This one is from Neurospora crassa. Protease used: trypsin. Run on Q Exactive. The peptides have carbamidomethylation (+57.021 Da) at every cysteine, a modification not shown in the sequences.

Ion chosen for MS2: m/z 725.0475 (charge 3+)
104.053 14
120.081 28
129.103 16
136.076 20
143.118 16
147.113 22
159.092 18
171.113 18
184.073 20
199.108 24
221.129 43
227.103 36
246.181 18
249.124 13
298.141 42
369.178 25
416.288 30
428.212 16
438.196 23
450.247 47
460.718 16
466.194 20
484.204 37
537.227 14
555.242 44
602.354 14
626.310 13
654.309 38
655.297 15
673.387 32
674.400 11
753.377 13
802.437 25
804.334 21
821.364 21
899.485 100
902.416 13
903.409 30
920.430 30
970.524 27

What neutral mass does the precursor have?
Neutral mass = 3 × (m/z − 1.00728) = 2172.121 Da.

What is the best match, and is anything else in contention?
TFNNGVGMVLAVAPEAADAVVK (near certain)

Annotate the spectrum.
147.11: y1+
246.18: y2+
416.29: y4+
602.35: y6+
673.39: y7+
802.44: y8+
899.49: y9+
450.25: y9++
970.52: y10+
249.12: b2+
821.36: b8+
920.43: b9+
129.10: y1-H2O+
804.33: b8-NH3+
902.42: b9-H2O+
903.41: b9-NH3+
221.13: a2+
143.12: internal AV-CO
171.11: internal AV
199.11: internal PE-CO
227.10: internal PE
298.14: internal APE
369.18: internal APEA
484.20: internal PEAAD
555.24: internal PEAADA
104.05: imm M
120.08: imm F

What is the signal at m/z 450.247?
The peak at m/z 450.247 is the ion y9++, which here means the last 9 residues (PEAADAVVK), charge 2+.

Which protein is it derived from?
Phosphoribosylformylglycinamidine cyclo-ligase (NCU00177, Q7RXB0), residues 731 to 752.